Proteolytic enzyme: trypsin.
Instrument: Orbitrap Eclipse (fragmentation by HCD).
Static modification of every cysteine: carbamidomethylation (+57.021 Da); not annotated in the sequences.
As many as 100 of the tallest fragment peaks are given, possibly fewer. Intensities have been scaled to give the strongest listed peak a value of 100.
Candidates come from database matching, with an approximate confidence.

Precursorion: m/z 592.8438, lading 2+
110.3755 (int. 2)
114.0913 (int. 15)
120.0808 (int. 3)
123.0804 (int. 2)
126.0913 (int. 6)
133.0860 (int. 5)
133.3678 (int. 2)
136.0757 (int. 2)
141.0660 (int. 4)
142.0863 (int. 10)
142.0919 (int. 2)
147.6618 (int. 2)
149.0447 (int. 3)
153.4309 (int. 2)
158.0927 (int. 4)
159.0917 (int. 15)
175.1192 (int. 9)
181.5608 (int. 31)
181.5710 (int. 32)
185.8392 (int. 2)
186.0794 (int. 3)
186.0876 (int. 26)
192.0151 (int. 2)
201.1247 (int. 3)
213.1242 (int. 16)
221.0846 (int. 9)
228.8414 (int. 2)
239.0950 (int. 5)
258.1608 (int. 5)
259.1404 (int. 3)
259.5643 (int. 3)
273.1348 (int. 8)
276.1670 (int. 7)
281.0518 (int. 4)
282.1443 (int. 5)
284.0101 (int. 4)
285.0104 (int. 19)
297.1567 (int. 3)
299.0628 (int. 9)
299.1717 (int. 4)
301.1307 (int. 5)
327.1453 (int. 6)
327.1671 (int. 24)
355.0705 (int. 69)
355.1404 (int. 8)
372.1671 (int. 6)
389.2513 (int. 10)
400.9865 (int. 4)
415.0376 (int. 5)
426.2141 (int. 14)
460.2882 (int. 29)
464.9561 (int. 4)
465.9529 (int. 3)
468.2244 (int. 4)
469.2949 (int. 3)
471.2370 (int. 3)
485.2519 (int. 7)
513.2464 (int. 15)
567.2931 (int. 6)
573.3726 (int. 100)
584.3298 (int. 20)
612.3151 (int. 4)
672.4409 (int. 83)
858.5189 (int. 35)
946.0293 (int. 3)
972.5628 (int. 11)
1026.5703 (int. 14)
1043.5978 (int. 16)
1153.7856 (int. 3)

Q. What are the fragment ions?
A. y1+ +R 175.1192; y2+ +T 276.1670; y3+ +L 389.2513; y4+ +A 460.2882; y5+ +L 573.3726; y6+ +V 672.4409; y7+ +W 858.5189; y8+ +N 972.5628; y9+ +A 1043.5978; b1+ +[+42.0106]-V 142.0863; b2+ +A 213.1242; b3+ +N 327.1671; b4+ +W 513.2464; b5+ +V 612.3151; y1-NH3+ 158.0927; y2-NH3+ 259.1404; y9-NH3+ 1026.5703; a1+ 114.0913; a3+ 299.1717; a4+ 485.2519; p-NH3++ 584.3298; internal AN 186.0876; internal NW-CO 273.1348; internal NW 301.1307; internal ANW 372.1671; internal ANWV 471.2370; imm(W) 159.0917

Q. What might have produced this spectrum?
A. {"[+42.0106]-VANWVLALTR": "99%"}

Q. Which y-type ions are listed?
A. y1, y2, y3, y4, y5, y6, y7, y8 and y9.

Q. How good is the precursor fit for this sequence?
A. Computed m/z 592.8429, giving +1.4 ppm error.